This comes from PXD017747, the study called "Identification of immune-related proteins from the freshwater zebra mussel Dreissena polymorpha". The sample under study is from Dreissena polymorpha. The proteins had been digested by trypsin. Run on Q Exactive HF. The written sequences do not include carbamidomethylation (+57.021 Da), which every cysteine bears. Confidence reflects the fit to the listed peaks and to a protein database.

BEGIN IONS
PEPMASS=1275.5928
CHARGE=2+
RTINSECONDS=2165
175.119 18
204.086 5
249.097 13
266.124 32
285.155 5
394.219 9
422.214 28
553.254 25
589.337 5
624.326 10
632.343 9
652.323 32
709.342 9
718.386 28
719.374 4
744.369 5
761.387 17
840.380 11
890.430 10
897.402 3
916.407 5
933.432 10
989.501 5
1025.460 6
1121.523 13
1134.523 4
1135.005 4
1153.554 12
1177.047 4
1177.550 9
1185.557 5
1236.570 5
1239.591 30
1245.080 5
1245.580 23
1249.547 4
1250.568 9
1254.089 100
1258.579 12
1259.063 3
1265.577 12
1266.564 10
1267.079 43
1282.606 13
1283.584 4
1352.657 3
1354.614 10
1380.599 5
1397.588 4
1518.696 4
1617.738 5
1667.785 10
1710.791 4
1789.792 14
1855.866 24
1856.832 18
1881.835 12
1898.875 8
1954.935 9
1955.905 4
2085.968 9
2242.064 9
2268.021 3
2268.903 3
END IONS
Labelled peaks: y_1 175.119, b_2-NH3 249.097, b_2 266.124, int QGV 285.155, a_4 394.219, b_4 422.214, b_5 553.254, a_6 624.326, y_5 632.343, b_6 652.323, b_7 709.342, y_6-NH3 744.369, y_6 761.387, b_8 840.380, b_9 897.402, y_8-NH3 916.407, y_8 933.432, b_10 1025.460, y_21-NH3 2+ 1134.523, b_11 1153.554, y_10-H2O 1177.550, b_12-H2O 1250.568, y_11-NH3 1265.577, p-NH3 2+ 1267.079, y_11 1282.606, y_12-NH3 1380.599, b_14 1518.696, b_15 1617.738, y_15 1710.791, b_17 1789.792, y_17-NH3 1881.835, y_17 1898.875, y_21-NH3 2268.021
Hits:
#1 HQGVMVGMGQKDSYVGDEAQSK[+43.0058]R | 70%
Observed mass: 2549.171 Da